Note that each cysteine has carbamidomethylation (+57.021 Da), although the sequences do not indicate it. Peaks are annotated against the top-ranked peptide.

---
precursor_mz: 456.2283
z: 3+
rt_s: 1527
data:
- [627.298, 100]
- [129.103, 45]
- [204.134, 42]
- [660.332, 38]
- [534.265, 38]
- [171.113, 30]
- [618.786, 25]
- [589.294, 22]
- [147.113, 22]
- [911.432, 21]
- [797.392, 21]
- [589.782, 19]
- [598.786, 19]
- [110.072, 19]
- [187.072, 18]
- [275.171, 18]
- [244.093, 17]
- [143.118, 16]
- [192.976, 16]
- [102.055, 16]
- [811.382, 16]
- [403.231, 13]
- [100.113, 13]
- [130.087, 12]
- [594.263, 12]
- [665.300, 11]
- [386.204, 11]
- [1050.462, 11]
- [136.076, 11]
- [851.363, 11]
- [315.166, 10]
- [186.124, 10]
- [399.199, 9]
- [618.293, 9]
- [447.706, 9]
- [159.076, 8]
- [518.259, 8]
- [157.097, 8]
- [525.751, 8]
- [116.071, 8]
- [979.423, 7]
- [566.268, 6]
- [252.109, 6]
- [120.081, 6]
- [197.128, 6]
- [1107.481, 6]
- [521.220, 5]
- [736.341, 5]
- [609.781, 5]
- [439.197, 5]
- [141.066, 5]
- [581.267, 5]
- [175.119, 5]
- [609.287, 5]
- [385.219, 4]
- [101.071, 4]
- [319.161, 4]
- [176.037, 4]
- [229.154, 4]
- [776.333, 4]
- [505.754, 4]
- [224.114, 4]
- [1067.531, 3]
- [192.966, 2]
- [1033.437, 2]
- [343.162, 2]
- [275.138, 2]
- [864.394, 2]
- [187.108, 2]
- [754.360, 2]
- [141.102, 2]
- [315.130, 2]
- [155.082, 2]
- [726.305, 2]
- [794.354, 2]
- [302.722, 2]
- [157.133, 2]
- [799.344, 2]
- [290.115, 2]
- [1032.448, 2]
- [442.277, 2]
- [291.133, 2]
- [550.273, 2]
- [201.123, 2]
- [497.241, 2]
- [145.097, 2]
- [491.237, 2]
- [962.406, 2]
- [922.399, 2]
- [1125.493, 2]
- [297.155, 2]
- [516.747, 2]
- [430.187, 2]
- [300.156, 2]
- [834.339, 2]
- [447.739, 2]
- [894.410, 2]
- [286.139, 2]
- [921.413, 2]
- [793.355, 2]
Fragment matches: y13 2+ at 627.298, y1-H2O at 129.103, y2 at 204.134, y7 at 660.332, y11 2+ at 534.265, b2 at 171.113, y13-NH3 2+ at 618.786, y6 at 589.294, y1 at 147.113, y9 at 911.432, y8 at 797.392, y12-H2O 2+ at 589.782, y12 2+ at 598.786, imm(H) at 110.072, GQ[Deamidated] internal at 187.072, y3 at 275.171, DQ internal at 244.093, a2 at 143.118, y4 at 403.231, y1-NH3 at 130.087, y4-NH3 at 386.204, y2-H2O at 186.124, y8 2+ at 399.199, y13-H2O 2+ at 618.293, y9-NH3 2+ at 447.706, GQ[Deamidated]-CO internal at 159.076, y5 at 518.259, GV internal at 157.097, y11-NH3 2+ at 525.751, NH internal at 252.109, y4-H2O at 385.219, imm(Q) at 101.071, y10 2+ at 505.754, NH-CO internal at 224.114, y11 at 1067.531, GQ[Deamidated]GV internal at 343.162, y2-NH3 at 187.108, ADQ internal at 315.130, y10-NH3 2+ at 497.241, b3 at 300.156, y9-NH3 at 894.410, Q[Deamidated]GV internal at 286.139
Best match: LGQ[Deamidated]GVNHAADQAGK
Probability: 99%
Alternative assignments: none in contention
PTMs: deamidation on Q3; Calculated mass: 1365.6637 Da; Intensity explained: 71%; Observed mass: 1365.663 Da; Stretches of unproven order: none

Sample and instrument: The origin of the sample is Homo sapiens. Experimental condition: material: saliva; clinical group: healthy; fraction: 4. The proteins underwent trypsin digestion. Fragmentation technique: HCD.